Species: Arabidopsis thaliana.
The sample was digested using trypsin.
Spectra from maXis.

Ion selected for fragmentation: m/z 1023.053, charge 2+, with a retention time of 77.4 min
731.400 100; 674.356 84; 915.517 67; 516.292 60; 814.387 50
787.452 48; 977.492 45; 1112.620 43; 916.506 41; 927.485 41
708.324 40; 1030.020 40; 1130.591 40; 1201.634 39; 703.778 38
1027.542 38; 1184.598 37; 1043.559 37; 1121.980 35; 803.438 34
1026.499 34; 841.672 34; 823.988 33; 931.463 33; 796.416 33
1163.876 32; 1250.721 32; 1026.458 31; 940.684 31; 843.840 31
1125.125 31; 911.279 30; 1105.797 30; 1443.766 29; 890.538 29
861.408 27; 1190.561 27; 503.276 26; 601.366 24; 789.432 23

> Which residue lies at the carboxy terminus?
Arginine, R.

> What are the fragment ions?
y4 at 516.292, y6 at 674.356, b6 at 731.400, y7 at 787.452, b8 at 915.517, y9 at 1043.559, b10-H2O at 1112.620, b10 at 1130.591, y11-NH3 at 1184.598, y11 at 1201.634, y13 at 1443.766

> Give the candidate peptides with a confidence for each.
LLDFLEIASQQLSANLNR
Match confidence: almost certain

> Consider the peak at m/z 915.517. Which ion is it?
The ion b8 accounts for m/z 915.517: the first 8 residues (LLDFLEIA), charge 1+.

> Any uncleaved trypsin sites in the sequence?
Zero.

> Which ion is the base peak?
The peak at m/z 731.400 is assigned to b6, which represents the first 6 residues (LLDFLE), charge 1+.